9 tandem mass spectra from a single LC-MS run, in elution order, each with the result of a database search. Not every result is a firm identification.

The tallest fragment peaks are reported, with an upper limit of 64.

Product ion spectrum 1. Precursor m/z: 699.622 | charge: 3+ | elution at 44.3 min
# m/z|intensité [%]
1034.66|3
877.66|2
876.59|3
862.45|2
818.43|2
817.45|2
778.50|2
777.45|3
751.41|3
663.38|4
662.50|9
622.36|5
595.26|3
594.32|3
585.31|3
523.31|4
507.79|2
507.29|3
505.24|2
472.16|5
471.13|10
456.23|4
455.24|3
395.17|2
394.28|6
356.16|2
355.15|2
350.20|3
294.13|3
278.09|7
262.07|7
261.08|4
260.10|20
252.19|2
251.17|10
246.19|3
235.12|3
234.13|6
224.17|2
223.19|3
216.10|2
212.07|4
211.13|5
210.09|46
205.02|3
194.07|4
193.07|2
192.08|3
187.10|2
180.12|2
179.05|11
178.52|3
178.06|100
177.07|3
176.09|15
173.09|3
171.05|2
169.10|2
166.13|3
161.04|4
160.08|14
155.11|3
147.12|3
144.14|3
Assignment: GC[+57.0215]HETYSLDGPEEVEC[+57.0215]SK (99%)
Termini: one end was not made by the enzyme
Residues the ladder does not order: G1-H3, E4-T5, Y6-D9, G10-E12
Peak assignments:
b_3 2+	178.06
y_2	234.13
y_3	394.28
y_5	622.36
y_4	523.31
y_6	751.41
b_5	585.31
y_9	1034.66
y_1	147.12
y_7-H2O	862.45
b_3	355.15
y_4-H2O	505.24

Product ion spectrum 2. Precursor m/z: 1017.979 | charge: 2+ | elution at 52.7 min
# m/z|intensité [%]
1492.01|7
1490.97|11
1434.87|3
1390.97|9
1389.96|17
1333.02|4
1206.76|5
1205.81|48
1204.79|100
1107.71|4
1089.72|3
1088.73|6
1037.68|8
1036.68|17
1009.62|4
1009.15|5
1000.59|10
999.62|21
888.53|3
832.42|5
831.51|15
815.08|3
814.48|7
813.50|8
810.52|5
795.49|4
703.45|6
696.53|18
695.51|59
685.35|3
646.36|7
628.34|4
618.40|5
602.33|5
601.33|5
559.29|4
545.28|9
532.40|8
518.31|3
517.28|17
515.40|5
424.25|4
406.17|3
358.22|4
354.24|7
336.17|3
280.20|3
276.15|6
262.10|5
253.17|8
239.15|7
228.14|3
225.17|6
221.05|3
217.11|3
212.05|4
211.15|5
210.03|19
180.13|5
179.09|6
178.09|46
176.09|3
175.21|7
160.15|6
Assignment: YEDHTGKPAPEDYPLFR (99%)
Termini: one end was not made by the enzyme
Residues the ladder does not order: Y1-H4, P10-E11, P14-F16
Peak assignments:
y_10	1204.79
y_5	695.51
y_10 M+1	1205.81
b_9	999.62
y_5 M+1	696.53
y_12	1389.96
a_4	517.28
y_8	1036.68
b_7	831.51
y_13	1490.97
b_9 M+1	1000.59
b_4	545.28
y_12 M+1	1390.97
y_4	532.40
b_7-H2O	813.50
y_8 M+1	1037.68
y_13 M+1	1492.01
y_1	175.21
b_5	646.36
b_6	703.45
precursor-H2O 2+	1009.15
y_6	810.52
a_5	618.40
b_7 M+1	832.42
y_4-NH3	515.40
b_5-H2O	628.34
y_9	1107.71
b_6-H2O	685.35

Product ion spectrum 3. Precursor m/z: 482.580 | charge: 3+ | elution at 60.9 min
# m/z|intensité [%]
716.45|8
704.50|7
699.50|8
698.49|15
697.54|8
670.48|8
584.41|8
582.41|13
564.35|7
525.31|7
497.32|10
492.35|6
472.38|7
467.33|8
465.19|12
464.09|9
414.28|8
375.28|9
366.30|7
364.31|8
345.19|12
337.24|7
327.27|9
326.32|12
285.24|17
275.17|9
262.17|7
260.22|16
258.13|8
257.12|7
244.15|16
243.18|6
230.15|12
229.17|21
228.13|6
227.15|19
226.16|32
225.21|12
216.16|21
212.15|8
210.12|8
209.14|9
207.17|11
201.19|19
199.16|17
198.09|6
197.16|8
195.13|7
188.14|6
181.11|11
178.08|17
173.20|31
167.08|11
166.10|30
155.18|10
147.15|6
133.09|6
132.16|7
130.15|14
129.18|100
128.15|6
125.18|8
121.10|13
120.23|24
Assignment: LSQEFHSLEDKL (35%); alternatively another sequence or form (65%)
Peak assignments:
a_2	173.20
imm. F	120.23
b_2	201.19
y_2	260.22
y_3	375.28
y_1	132.16
y_6	704.50
y_2-NH3	243.18
y_3 2+	188.14

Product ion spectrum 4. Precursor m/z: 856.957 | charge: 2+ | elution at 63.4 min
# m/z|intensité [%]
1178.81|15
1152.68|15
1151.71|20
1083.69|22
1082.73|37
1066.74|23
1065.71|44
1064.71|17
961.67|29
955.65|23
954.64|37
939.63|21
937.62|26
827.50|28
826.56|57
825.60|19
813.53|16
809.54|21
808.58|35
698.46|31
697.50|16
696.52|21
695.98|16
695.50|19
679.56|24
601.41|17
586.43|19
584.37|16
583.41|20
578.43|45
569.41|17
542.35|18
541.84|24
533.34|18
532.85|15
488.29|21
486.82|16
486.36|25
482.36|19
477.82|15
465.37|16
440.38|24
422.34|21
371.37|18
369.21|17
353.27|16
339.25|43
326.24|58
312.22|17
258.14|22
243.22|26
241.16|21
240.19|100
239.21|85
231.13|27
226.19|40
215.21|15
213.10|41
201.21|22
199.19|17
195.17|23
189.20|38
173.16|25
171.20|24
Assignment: QKPQITEEQLETVVA (90%)
Termini: one end was not made by the enzyme
Residues the ladder does not order: Q1-Q4, I5-T6, L10-V13, V14-A15
Peak assignments:
b_2-NH3	240.19
b_2-H2O	239.21
a_3	326.24
b_5-NH3	578.43
y_2	189.20
b_9	1082.73
b_8	954.64
b_7-NH3	808.58
b_8-NH3	937.62
y_2-H2O	171.20
b_6-NH3	679.56
b_8 M+1	955.65
b_9 M+1	1083.69
b_6	696.52
b_7-NH3 M+1	809.54
b_4	482.36
b_7	825.60
y_4-H2O	371.37
b_9-H2O	1064.71
b_4-NH3	465.37
b_10-NH3	1178.81

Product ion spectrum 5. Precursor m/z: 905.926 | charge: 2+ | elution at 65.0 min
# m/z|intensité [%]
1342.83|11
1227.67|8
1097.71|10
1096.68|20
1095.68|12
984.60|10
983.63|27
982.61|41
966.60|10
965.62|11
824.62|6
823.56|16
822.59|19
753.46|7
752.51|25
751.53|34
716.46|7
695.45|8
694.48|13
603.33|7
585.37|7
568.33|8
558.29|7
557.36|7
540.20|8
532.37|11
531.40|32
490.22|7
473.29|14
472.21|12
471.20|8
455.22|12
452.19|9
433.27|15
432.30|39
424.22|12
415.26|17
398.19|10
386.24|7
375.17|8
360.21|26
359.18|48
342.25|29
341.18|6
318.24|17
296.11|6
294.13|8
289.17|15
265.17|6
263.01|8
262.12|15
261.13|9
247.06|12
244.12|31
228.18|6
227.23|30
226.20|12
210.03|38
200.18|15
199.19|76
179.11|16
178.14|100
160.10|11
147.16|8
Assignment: LIDQDMLC[+57.0215]AGYVNGNK (99%)
Termini: one end was not made by the enzyme
Residues the ladder does not order: Q4-D5
Peak assignments:
a_2	199.19
y_9	982.61
y_4	432.30
y_7	751.53
y_5	531.40
b_2	227.23
b_3	342.25
y_9 M+1	983.63
y_8	822.59
y_4-NH3	415.26
y_3	318.24
y_4 M+1	433.27
y_6	694.48
y_10	1095.68
y_5 M+1	532.37
y_2	261.13
b_4-H2O	452.19
y_1	147.16
b_5-NH3	568.33
y_6 M+1	695.45
b_5	585.37
a_5	557.36
b_6	716.46

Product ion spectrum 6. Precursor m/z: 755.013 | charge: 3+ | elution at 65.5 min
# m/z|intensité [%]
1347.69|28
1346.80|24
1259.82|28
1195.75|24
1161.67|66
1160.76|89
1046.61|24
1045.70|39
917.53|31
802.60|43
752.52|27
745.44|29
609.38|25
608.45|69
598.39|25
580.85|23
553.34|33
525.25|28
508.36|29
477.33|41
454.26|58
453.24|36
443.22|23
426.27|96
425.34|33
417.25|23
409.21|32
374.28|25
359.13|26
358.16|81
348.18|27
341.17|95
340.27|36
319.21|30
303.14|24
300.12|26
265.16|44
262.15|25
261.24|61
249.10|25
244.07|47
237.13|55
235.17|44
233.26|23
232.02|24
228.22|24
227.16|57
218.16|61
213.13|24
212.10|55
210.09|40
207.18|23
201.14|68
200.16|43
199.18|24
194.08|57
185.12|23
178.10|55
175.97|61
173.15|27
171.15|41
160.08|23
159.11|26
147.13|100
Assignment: QDNIVAEFSVDENGHMSATAK (99%)
Termini: one end was not made by the enzyme
Residues the ladder does not order: Q1-D2, V5-F8, S9-V10, D11-E12, S17-A18
Peak assignments:
y_1	147.13
b_3-NH3	341.17
b_3	358.16
y_6	608.45
y_2	218.16
b_4-NH3	454.26
b_2	244.07
y_8	802.60
y_2-H2O	200.16
y_5	477.33
b_4-H2O	453.24
b_5-NH3	553.34
b_8	917.53
y_3	319.21
y_7	745.44
b_12	1347.69
b_3 M+1	359.13
y_17 3+	598.39
y_6 M+1	609.38
a_4	443.22
y_11 2+	580.85

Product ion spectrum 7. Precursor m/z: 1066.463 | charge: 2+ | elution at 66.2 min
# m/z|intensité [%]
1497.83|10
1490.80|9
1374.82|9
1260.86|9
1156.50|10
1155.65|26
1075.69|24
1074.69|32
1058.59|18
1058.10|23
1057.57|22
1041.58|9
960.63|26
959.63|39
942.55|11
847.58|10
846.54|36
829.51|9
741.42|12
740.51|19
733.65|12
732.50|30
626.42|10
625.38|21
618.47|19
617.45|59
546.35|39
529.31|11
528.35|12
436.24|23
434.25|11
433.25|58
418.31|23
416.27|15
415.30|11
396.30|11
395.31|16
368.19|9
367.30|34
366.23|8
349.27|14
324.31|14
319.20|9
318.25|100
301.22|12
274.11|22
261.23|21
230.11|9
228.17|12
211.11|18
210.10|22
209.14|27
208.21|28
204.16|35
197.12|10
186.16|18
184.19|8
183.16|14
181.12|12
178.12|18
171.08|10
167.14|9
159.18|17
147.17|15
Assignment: QPGTSGN[+0.9840]DNWDLNDALDGGGK (40%); alternatively Q[+0.9840]PGTSGNDNWDLNDALDGGGK (15%); alternatively QPGTSGNDN[+0.9840]WDLNDALDGGGK (5%); alternatively another sequence or form (40%)
Peak assignments (best match):
y_4	318.25
y_7	617.45
y_5	433.25
y_10	959.63
y_6	546.35
y_9	846.54
y_2	204.16
b_4-NH3	367.30
y_11	1074.69
y_8	732.50
b_2-H2O	208.21
y_10 M+1	960.63
y_11 M+1	1075.69
b_7-H2O	625.38
y_3	261.23
b_8-H2O	740.51
y_7 M+1	618.47
y_2-H2O	186.16
imm. W	159.18
y_1	147.17
y_5-NH3	416.27
y_8 M+1	733.65
b_6	528.35
y_4-NH3	301.22
y_5 M+1	434.25
y_5-H2O	415.30
y_10-NH3	942.55
y_9 M+1	847.58
y_12	1260.86
b_4-NH3 M+1	368.19
y_9-NH3	829.51
b_10-NH3	1041.58
y_13	1374.82
b_4-H2O	366.23

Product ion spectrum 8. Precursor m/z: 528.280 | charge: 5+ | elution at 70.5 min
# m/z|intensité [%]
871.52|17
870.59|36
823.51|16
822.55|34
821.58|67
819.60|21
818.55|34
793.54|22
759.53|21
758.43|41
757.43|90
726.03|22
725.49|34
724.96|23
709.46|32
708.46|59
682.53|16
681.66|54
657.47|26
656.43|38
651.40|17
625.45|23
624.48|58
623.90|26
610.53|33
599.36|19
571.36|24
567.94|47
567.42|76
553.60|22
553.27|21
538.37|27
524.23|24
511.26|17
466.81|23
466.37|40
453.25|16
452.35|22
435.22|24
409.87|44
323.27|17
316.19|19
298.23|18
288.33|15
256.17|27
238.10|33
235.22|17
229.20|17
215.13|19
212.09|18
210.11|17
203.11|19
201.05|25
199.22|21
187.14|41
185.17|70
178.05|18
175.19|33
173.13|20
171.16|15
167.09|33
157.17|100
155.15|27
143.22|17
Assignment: unidentified

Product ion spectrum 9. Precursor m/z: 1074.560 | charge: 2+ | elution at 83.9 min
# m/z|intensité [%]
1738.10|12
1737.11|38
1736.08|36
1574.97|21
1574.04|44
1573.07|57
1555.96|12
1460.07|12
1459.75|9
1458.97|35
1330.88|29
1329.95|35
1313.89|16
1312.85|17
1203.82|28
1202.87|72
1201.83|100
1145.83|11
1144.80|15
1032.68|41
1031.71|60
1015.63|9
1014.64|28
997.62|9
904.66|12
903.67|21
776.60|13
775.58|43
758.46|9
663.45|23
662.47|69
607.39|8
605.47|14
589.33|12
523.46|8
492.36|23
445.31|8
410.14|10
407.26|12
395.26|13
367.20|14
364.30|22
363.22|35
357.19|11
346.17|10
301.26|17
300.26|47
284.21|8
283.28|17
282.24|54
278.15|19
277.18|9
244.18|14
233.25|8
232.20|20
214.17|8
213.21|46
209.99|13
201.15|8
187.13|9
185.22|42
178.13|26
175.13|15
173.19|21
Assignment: LVSIYNEQGIQQIGLEMGR (99%)
Termini: one end was not made by the enzyme
Residues the ladder does not order: L1-V2
Peak assignments:
y_11	1201.83
y_11 M+1	1202.87
y_6	662.47
y_9	1031.71
y_14	1573.07
b_3-H2O	282.24
b_3	300.26
b_2	213.21
y_14 M+1	1574.04
y_7	775.58
a_2	185.22
y_9 M+1	1032.68
y_15 M+1	1737.11
y_15	1736.08
y_12	1329.95
y_3	363.22
y_13	1458.97
y_12 M+1	1330.88
y_9-NH3	1014.64
y_4	492.36
y_6 M+1	663.45
y_8	903.67
y_2	232.20
y_12-NH3	1312.85
y_12-NH3 M+1	1313.89
y_10	1144.80
y_1	175.13
y_5	605.47
y_7 M+1	776.60
b_4-H2O	395.26
y_14-NH3	1555.96
y_8 M+1	904.66
y_10 M+1	1145.83
y_7-NH3	758.46
y_9-NH3 M+1	1015.63

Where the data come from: Proteins were subjected to digestion with trypsin. Fragmentation mode: HCD. Expect fragment mass errors of up to 0.5 m/z.